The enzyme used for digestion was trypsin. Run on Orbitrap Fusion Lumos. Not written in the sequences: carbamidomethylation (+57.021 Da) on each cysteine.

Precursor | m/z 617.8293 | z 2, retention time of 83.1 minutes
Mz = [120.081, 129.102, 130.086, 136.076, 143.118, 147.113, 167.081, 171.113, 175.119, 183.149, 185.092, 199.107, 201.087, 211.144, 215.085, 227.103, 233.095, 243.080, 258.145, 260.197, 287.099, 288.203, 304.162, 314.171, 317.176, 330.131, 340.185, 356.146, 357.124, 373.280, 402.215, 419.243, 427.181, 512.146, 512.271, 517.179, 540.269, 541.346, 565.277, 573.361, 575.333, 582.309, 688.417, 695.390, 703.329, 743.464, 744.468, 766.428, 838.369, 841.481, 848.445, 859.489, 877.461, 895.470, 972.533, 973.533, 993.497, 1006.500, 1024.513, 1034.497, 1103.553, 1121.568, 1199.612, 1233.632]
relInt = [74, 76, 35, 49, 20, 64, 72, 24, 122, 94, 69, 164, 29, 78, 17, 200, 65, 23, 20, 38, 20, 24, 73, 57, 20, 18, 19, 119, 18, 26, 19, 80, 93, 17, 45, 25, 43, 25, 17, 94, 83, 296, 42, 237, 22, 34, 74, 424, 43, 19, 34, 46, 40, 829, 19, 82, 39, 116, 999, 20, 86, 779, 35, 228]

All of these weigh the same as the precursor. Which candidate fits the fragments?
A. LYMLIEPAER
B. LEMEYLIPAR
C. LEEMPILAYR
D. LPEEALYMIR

Candidate D. Count the b and y ions that match: 3 for A, 2 for B, 2 for C and 12 for D.

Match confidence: 0.99
Interpreted peaks:
136.076 → Y immonium
175.119 → y(1)
183.149 → a(2)
199.107 → int(PE-CO)
201.087 → int(EA)
211.144 → b(2)
227.103 → int(PE)
288.203 → y(2)
314.171 → int(EAL)
330.131 → int(EEA)
340.185 → b(3)
356.146 → int(PEE)
402.215 → y(3)-NH3
419.243 → y(3)
427.181 → int(PEEA)
512.271 → a(5)
540.269 → b(5)
565.277 → y(4)-NH3
582.309 → y(4)
695.390 → y(5)
703.329 → int(PEEALY)
766.428 → y(6)
877.461 → y(7)-H2O
895.470 → y(7)
1006.500 → y(8)-H2O
1024.513 → y(8)
1103.553 → y(9)-H2O
1121.568 → y(9)